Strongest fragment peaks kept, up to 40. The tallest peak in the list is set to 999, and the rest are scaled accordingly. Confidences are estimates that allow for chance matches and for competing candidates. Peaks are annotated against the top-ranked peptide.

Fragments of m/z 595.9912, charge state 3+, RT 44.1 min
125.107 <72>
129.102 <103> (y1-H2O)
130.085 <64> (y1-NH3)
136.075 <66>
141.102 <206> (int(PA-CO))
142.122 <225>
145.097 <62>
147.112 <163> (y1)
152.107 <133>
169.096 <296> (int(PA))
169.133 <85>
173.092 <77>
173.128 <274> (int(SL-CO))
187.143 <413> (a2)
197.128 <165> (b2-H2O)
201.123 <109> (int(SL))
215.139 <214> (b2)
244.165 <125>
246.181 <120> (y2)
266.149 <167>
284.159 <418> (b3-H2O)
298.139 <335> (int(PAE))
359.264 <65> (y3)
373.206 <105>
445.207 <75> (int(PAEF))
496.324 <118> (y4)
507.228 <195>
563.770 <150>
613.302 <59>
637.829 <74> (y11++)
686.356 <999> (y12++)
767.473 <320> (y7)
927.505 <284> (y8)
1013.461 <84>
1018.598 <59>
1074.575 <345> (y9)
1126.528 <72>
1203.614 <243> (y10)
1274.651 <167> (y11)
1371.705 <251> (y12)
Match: LTSLPAEFC[+57.0215]GLTHLVK
How sure: 0.99
Modified residues: carbamidomethylation on C9
Error: +1.3 ppm
Intensity explained: 77%
Bond coverage: 11 of 15
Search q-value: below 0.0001
Measured neutral mass: 1784.952 Da
Order not fixed by the main ion series: L1-T2, S3-L4, G10-T12

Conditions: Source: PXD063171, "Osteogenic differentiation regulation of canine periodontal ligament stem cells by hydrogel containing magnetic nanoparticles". Sample source (organism): Canis lupus lupus. The sample: material: periodontal ligament stem cells. The digesting enzyme was trypsin. The data come from Q Exactive.